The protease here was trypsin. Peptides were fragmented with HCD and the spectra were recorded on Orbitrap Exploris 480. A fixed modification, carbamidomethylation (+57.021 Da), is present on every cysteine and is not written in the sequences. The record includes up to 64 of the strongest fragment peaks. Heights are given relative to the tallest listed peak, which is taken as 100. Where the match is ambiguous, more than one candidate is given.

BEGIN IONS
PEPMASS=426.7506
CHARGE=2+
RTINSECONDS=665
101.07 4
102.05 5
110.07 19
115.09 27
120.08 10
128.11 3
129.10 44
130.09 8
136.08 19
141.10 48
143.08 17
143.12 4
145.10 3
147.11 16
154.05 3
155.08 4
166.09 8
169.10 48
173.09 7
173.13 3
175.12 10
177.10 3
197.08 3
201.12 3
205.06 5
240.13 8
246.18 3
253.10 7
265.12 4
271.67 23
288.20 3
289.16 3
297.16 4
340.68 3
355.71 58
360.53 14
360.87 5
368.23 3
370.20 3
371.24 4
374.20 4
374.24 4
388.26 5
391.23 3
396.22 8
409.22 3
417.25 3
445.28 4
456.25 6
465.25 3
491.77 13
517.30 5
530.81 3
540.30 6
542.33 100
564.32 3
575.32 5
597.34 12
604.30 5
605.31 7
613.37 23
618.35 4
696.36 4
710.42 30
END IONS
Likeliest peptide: AAPAPAAGVK
Match confidence: 99%
Calculated monoisotopic mass: 851.4865 Da; Error: +0.2 ppm; Share of listed intensity explained: 65%; Bonds covered: 8 of 9; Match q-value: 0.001; Cleavage: one end was not made by the enzyme
Labelled peaks:
| m/z | ion |
|---|---|
| 542.33 | y6 |
| 355.71 | y8(2+) |
| 169.10 | int. AP |
| 141.10 | int. AP-CO |
| 129.10 | y1-H2O |
| 710.42 | y8 |
| 115.09 | a2 |
| 271.67 | y6(2+) |
| 613.37 | y7 |
| 143.08 | b2 |
| 147.11 | y1 |
| 240.13 | b3 |
| 130.09 | y1-NH3 |
| 396.22 | int. PAAGV |
| 374.24 | y4 |
| 297.16 | int. PAAG |
| 445.28 | y5 |
| 465.25 | int. PAPAAG |
| 246.18 | y2 |
| 391.23 | y9(2+) |